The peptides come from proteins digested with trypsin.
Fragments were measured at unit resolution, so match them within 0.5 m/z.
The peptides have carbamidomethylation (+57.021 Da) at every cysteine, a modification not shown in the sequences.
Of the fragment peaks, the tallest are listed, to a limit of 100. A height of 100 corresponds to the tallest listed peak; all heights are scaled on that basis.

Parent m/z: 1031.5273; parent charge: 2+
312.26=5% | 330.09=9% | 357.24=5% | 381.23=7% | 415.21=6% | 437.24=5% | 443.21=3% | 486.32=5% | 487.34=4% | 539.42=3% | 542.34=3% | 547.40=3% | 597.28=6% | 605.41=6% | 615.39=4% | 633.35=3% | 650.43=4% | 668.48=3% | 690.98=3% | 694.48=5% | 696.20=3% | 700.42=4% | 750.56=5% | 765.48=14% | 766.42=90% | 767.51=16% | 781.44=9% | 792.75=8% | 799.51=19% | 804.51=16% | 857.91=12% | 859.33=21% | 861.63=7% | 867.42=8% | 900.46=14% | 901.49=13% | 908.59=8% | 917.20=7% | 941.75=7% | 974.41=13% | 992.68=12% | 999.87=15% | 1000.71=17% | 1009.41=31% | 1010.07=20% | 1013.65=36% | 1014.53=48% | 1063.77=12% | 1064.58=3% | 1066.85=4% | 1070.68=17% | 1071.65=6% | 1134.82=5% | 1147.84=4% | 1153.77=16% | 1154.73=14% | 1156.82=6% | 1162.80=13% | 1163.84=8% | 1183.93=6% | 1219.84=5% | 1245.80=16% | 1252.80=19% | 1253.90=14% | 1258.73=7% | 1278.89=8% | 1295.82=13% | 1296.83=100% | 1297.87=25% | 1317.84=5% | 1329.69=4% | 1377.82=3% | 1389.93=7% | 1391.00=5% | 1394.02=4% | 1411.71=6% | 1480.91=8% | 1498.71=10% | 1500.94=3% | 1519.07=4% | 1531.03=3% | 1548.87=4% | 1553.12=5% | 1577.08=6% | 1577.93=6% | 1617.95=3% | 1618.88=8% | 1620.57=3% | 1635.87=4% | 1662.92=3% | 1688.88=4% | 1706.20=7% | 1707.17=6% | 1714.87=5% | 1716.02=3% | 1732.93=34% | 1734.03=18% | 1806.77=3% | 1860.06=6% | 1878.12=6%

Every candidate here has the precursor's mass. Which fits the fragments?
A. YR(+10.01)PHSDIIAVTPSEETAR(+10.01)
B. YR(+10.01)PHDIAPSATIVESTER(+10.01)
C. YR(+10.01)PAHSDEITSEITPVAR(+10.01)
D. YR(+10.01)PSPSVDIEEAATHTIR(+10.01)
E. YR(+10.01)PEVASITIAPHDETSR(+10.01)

Choice A, YR(+10.01)PHSDIIAVTPSEETAR(+10.01). Matching b and y ions: 23 for A, 9 for B, 6 for C, 9 for D and 6 for E.

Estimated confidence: near certain
Peak annotations: y3 (357.24), y4 (486.32), y5 (615.39), y7 (799.51), y8 (900.46), y9 (999.87), y10 (1070.68), y11 (1183.93), y12 (1296.83), y13 (1411.71), y14 (1498.71), y15 (1635.87), y16 (1732.93), b2 (330.09), b6 (766.42), b8 (992.68), b9 (1063.77), b10 (1162.80), b14 (1577.08), b17 (1878.12), y7-H2O (781.44), y12-H2O (1278.89), y14-H2O (1480.91), y15-H2O (1617.95), y15-NH3 (1618.88), y16-H2O (1714.87), b2-H2O (312.26), b4-NH3 (547.40), b5-H2O (633.35), b7-H2O (861.63), b11-H2O (1245.80), b15-NH3 (1688.88), b17-H2O (1860.06), a10 (1134.82), a14 (1548.87), b6 13C (767.51), b9 13C (1064.58), y10 13C (1071.65), b10 13C (1163.84), y12 13C (1297.87), b14 13C (1577.93), y16 13C (1734.03)